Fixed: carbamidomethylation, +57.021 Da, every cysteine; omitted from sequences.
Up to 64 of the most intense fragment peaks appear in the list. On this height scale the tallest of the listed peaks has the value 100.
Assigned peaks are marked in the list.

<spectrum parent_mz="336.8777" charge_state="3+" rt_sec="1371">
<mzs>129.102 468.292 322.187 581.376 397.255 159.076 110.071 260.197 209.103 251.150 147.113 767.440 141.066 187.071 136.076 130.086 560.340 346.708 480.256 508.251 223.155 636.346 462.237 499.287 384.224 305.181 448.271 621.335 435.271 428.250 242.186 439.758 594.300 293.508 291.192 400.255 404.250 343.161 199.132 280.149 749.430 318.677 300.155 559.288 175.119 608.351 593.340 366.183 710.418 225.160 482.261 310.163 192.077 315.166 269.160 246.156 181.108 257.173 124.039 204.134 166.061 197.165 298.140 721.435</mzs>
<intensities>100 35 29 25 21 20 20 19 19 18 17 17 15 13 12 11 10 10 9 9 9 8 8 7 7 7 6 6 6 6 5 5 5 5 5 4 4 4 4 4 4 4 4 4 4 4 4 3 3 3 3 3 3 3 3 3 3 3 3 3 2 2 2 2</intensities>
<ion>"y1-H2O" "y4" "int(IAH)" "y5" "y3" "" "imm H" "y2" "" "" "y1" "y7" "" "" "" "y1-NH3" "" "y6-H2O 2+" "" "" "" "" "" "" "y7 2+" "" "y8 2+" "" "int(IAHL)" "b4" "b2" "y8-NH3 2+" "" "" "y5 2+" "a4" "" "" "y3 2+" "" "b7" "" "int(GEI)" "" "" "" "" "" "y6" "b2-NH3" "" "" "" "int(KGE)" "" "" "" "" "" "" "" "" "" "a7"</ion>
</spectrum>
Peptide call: LKGEIAHLK
Confidence in the match: high, 99%
Alternative assignments: none found
Modifications: none
Chemical formula: C46H81N13O12
Precursor error: -1.5 ppm
Intensity explained: 60%
Backbone bonds with an ion: 8 of 8
Source protein: Centrosomal protein of 55 kDa (CEP55, Q53EZ4)
Residues: 30-38
Organism: Homo sapiens
Precursor neutral mass: 1007.611 Da
Order taken from the database: none

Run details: Taxonomy: Homo sapiens. Conditions of this sample: clinical group: histologically normal; time: adult; material: testis; extract: basic reversed-phase peptide fractionation; method: basic reversed-phase fractionation, LTQ Orbitrap Elite; fraction: 06. Digestion of the proteins employed trypsin. Fragmented by HCD.